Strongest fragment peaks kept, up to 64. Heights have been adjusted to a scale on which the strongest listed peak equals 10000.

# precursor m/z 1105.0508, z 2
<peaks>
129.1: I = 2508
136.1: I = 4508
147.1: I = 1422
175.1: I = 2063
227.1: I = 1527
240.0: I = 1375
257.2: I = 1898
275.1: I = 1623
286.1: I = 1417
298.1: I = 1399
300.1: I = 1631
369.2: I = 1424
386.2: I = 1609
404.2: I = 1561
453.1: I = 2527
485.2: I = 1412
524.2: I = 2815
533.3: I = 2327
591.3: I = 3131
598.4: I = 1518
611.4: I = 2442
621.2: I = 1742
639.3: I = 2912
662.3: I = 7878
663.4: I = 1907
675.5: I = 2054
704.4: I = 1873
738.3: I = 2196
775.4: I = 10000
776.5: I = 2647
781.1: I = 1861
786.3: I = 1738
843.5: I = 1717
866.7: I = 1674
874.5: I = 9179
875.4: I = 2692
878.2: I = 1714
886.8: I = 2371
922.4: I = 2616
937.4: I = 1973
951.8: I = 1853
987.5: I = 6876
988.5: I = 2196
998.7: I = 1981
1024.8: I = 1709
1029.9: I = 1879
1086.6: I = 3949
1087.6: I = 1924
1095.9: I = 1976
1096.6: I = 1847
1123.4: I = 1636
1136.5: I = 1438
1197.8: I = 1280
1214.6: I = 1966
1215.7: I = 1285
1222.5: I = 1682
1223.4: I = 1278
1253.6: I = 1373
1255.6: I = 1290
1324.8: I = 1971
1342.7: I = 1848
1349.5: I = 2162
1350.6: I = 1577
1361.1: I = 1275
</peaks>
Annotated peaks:
mz,ion
147.1,y(1) +K
275.1,y(2) +K
404.2,y(3) +E
533.3,y(4) +E
662.3,y(5) +E
775.4,y(6) +I
874.5,y(7) +V
987.5,y(8) +I
1086.6,y(9) +V
1214.6,y(10) +Q
1342.7,y(11) +Q
843.5,y(14)++ +DVE
286.1,b(3) +SVV
524.2,b(5) +C[Trioxidation]S
639.3,b(6) +D
738.3,b(7) +V
1123.4,b(10) +EQQ
1222.5,b(11) +V
129.1,y(1)-H2O
257.2,y(2)-H2O
621.2,b(6)-H2O
663.4,y(5) 13C
776.5,y(6) 13C
875.4,y(7) 13C
988.5,y(8) 13C
1087.6,y(9) 13C
1215.7,y(10) 13C
1223.4,b(11) 13C
Rank 1: SVVC[Trioxidation]SDVEQQVIVIEEEKK
Probability: 90%
Theoretical neutral mass: 2208.0831 Da; Precursor mass error: +1.8 ppm; Intensity explained: 55%; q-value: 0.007; Taxon: Mus musculus; Observed mass: 2208.087 Da; Order taken from the database: S1-V3, C4-S5

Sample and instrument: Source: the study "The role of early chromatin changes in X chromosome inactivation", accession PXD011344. This one is from Mus musculus. Experimental condition: strain: TX1072 female embryonic stem cell line or derived clone; material: embryonic stem cell nuclear extract; extract: anti-FLAG immunoprecipitation, on-bead digest. The sample was digested using trypsin. Peptides were fragmented with HCD and the spectra were recorded on Orbitrap Fusion. MS2 resolution: low (0.5 m/z tolerance).